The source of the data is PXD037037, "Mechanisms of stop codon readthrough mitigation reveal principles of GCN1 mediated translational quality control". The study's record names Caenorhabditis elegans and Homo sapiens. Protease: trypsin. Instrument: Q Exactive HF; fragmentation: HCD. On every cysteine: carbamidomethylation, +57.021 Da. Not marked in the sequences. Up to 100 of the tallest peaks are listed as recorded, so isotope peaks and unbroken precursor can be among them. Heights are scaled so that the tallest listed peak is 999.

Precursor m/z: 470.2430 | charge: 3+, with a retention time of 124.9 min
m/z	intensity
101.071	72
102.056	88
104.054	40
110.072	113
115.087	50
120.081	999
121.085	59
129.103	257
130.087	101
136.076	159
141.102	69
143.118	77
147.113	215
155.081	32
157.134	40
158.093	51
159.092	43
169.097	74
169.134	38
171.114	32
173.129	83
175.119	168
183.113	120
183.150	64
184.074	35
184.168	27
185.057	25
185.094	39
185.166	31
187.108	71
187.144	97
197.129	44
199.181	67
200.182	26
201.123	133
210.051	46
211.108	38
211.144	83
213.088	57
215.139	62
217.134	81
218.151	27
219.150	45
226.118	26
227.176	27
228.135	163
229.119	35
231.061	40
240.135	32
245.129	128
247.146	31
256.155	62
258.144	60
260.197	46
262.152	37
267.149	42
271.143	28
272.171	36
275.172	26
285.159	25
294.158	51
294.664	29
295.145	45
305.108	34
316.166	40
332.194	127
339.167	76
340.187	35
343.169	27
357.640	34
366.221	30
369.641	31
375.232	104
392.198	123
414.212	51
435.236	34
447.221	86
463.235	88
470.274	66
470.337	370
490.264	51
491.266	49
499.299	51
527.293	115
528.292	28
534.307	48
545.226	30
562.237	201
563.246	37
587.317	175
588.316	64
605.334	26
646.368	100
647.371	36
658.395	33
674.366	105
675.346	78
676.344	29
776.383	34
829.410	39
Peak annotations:
m/z 147.113: y1
m/z 275.172: y2
m/z 332.194: y3
m/z 447.221: y4
m/z 776.383: y7
m/z 414.212: y11+++
m/z 169.097: b2
m/z 316.166: b3
m/z 463.235: b4
m/z 129.103: y1-H2O
m/z 130.087: y1-NH3
m/z 258.144: y2-NH3
m/z 545.226: y5-NH3
m/z 829.410: y8-H2O
m/z 141.102: a2
m/z 435.236: a4
m/z 392.198: int(PFF)
m/z 491.266: int(PFFV)
m/z 101.071: imm(Q)
m/z 120.081: imm(F)
m/z 121.085: imm(F) isotope
ID: APFFVATLDDGQK
Probability: 0.99
Competing matches: none
Elemental formula: C65H97N15O20
Calculated mass: 1407.7034 Da
Share of listed intensity explained: 34%
Source protein: Mitochondrial Ribosomal Protein, Large (mrpl-53, Q7YX52)
Location: 80-92
Measured neutral mass: 1407.707 Da